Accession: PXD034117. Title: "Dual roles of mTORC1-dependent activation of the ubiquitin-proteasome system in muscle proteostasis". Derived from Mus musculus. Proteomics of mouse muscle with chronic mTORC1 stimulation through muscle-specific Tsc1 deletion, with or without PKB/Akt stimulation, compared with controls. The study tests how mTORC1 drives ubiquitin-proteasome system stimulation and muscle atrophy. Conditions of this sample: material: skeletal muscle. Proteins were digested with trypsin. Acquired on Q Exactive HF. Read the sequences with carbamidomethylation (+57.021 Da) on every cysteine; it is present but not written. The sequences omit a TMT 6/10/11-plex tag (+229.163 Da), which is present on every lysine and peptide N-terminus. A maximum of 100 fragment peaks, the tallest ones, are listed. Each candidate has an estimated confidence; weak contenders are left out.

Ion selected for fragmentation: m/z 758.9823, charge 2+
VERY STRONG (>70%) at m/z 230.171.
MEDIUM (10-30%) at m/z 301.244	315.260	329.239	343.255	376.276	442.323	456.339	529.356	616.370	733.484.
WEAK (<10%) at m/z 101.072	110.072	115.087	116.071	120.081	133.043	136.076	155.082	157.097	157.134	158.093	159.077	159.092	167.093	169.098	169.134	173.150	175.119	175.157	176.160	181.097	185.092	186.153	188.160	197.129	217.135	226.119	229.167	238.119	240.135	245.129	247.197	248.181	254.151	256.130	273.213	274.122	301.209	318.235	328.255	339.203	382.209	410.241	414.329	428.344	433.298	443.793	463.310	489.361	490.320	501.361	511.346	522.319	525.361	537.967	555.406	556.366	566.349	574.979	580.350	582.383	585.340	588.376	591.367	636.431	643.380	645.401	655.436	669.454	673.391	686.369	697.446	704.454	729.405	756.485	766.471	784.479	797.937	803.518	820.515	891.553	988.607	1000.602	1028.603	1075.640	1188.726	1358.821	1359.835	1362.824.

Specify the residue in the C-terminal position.
K (lysine).

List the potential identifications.
VLSPASPFLK, 0.99

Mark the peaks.
230.17 [tag ion] | 329.24 [b1] | 376.28 [y1] | 301.24 [a1] | 733.48 [y4] | 442.32 [b2] | 529.36 [b3] | 120.08 [immonium F] | 489.36 [y2] | 988.61 [y7] | 820.52 [y5] | 784.48 [b6] | 697.45 [b5] | 256.13 [internal SPA] | 501.36 [a3] | 1075.64 [y8] | 414.33 [a2] | 756.49 [a6] | 636.43 [y3] | 511.35 [b3-H2O] | 238.12 [internal SPA-H2O] | 891.55 [y6] | 766.47 [b6-H2O] | 1188.73 [y9] | 669.45 [a5] | 1028.60 [b8] | 1000.60 [a8]